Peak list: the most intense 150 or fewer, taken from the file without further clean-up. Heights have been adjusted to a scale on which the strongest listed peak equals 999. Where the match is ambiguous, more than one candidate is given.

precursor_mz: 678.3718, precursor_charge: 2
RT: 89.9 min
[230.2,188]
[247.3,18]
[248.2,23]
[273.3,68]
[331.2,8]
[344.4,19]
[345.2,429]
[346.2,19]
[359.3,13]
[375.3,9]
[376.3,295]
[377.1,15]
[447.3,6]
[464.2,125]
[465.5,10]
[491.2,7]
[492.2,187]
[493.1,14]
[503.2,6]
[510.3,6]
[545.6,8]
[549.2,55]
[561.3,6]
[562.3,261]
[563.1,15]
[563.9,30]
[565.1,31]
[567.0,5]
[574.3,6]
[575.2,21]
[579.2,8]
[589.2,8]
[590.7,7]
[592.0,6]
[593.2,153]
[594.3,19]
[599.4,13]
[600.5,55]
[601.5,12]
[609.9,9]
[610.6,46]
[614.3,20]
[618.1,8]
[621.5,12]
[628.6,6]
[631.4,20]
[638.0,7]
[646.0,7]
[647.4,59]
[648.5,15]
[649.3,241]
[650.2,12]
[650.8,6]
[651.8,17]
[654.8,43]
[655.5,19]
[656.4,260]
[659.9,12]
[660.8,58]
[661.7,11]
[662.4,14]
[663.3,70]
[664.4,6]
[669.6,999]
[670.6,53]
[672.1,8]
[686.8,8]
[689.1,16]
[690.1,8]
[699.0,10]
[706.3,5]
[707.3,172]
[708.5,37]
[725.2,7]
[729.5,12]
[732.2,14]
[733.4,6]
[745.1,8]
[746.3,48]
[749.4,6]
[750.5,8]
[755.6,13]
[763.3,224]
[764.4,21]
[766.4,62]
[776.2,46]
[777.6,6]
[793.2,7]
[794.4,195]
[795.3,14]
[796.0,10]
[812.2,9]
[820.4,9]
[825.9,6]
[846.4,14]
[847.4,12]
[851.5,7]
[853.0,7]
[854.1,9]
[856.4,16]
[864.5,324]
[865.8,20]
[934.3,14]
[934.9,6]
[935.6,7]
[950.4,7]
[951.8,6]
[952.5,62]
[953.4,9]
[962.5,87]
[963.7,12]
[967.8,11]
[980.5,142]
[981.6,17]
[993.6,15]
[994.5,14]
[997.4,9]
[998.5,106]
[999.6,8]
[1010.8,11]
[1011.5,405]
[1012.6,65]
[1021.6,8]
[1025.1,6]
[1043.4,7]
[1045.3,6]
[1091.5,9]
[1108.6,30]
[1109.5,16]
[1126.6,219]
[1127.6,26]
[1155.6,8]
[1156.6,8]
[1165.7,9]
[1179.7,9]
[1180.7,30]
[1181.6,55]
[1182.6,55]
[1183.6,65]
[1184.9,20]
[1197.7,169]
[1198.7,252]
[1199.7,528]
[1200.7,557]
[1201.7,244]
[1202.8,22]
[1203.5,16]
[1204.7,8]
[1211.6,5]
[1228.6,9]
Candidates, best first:
* (tmt)-DFTNSWK(tmt)	99%
Modified residues: a TMT 6/10/11-plex tag on the N-terminus and a TMT 6/10/11-plex tag on K7 | Calculated monoisotopic mass: 1354.7287 Da | Precursor error: +0.3 ppm | Share of listed intensity explained: 51% | Protein: Alpha-actinin A (PAPYR_10900, A0ABQ8U4V7) | Position in protein: 148-154 | Measured neutral mass: 1354.729 Da
Marked peaks: 669.6 (precursor-H2O²⁺) | 345.2 (b_1) | 1011.5 (y_6) | 864.5 (y_5) | 376.3 (y_1) | 562.3 (y_2) | 649.3 (y_3) | 763.3 (y_4) | 794.4 (b_5) | 492.2 (b_2) | 707.3 (b_4) | 593.2 (b_3) | 980.5 (b_6) | 464.2 (a_2) | 962.5 (b_6-H2O) | 1012.6 (y_6 13C) | 766.4 (a_5) | 952.5 (a_6) | 746.3 (y_4-NH3) | 764.4 (y_4 13C) | 575.2 (b_3-H2O) | 594.3 (b_3 13C) | 981.6 (b_6 13C) | 795.3 (b_5 13C) | 493.1 (b_2 13C) | 650.2 (y_3 13C)

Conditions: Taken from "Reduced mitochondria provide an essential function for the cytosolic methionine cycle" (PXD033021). The sample originates from Paratrimastix pyriformis. Sample details: material: cells; tmt channels: differential centrifugation subcellular fractions (LOPIT). The proteins had been digested by trypsin. Instrument used: Orbitrap Fusion. Fragmentation used: CID. Fragment tolerance: 0.5 m/z.